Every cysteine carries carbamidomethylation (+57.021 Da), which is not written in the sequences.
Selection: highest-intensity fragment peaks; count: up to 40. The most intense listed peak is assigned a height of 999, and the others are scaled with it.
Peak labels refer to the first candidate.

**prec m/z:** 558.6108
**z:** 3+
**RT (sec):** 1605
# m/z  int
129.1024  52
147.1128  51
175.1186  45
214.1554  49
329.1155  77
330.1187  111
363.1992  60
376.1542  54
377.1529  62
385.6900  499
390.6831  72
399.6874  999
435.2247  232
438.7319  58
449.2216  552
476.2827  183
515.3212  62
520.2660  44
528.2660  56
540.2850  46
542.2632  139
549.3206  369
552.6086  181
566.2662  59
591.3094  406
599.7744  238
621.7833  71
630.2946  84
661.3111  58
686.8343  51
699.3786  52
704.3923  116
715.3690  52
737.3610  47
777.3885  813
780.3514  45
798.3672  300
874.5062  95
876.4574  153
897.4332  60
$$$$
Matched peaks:
175.1186: y1 +R
363.1992: y3 +TS
476.2827: y4 +I
591.3094: y5 +D
777.3885: y6 +W
876.4574: y7 +V
438.7319: y7++
661.3111: b6
798.3672: b7 +H
399.6874: b7++
897.4332: b8 +V
449.2216: b8++
542.2632: b9++ +W
599.7744: b10++ +D
621.7833: y10-H2O++
780.3514: b7-H2O
390.6831: b7-H2O++
552.6086: precursor-H2O+++
Best match: SAVRCSHVWDITSR - very strong, 99%
Explained intensity: 66% | Neutral mass: 1672.811 Da

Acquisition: The sample: run type: standard. The technique used to fragment the peptides was HCD. No biological sample was used; the peptides were synthesised.